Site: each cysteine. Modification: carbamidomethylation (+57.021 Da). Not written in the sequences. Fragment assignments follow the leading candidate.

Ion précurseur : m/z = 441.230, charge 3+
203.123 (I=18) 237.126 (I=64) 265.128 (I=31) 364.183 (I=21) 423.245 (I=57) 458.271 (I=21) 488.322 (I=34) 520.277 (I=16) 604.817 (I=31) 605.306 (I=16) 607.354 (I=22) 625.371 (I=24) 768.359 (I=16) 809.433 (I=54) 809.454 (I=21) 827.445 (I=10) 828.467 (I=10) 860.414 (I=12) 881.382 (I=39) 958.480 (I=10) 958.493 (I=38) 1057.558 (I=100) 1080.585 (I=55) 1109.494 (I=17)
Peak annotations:
ion	m/z
a2	237.126
b3	364.183
y4	488.322
y8-H2O 2+	520.277
y5	625.371
y7	958.493
y8	1057.558
Assignment: TYVM[+15.9949]WHTLVR, probability 0.60 or TYVMW[+15.9949]HTLVR, probability 0.30
These differ only in where the modification sits.
Protein: Synaptotagmin-2 (D915_002985, A0A2H1CL77)
Location: 367-376
Taxon: Fasciola hepatica
Observed mass: 1320.668 Da

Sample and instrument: Species: Fasciola hepatica. The study characterises the protein cargo of extracellular vesicles released in vitro by adult Fasciola hepatica and isolated by a gravity flow dialysis method, comparing it with vesicles from differential centrifugation, and tests their immunomodulatory effects on murine dendritic cells. The deposited data are a shotgun proteomics identification of the gravity-flow vesicles. Sample details: material: extracellular vesicles from excretory-secretory products; time: adult stage, 5 h culture; extract: gravity flow dialysis isolation. For digestion, trypsin was used.